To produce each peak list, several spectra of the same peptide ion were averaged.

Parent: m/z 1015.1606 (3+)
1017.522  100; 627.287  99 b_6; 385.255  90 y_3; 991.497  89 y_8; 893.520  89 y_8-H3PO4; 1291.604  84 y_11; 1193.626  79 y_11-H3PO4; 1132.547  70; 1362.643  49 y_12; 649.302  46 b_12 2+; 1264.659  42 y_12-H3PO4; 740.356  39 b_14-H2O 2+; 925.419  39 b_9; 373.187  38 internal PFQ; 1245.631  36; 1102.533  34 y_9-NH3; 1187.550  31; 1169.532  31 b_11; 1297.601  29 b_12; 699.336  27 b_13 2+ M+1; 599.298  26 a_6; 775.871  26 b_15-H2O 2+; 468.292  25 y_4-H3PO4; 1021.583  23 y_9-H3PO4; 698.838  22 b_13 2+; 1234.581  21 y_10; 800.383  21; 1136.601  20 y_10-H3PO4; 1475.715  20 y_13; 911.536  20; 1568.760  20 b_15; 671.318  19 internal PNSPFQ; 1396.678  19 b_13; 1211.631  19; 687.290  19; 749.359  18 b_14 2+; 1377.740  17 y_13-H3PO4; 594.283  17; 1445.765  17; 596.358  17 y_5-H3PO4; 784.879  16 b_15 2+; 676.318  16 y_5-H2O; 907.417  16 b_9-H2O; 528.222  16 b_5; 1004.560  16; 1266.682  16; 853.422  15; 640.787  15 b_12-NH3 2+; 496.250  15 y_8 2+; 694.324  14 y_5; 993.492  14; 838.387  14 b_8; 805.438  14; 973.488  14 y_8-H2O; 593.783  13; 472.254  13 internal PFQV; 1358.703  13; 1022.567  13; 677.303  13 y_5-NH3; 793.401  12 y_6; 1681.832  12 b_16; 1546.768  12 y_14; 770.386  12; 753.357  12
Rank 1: FGGEHVPNSPFQVTALAGDQPTVQT(ph)PLR
Probability: 0.99
Modifications: phosphorylation on T25
Calculated mass: 3042.4601 Da
Cleavages seen: 16 of 27
From protein: Filamin-A (Flna, Q8BTM8)
Location: 1726-1753
Organism: Mus musculus
Order taken from the database: F1-H5, P7-N8, P10-F11, D19-Q20, P21-T22, Q24-T25, P26-R28

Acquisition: Biological source: Mus musculus. The experiment used HCD for fragmentation.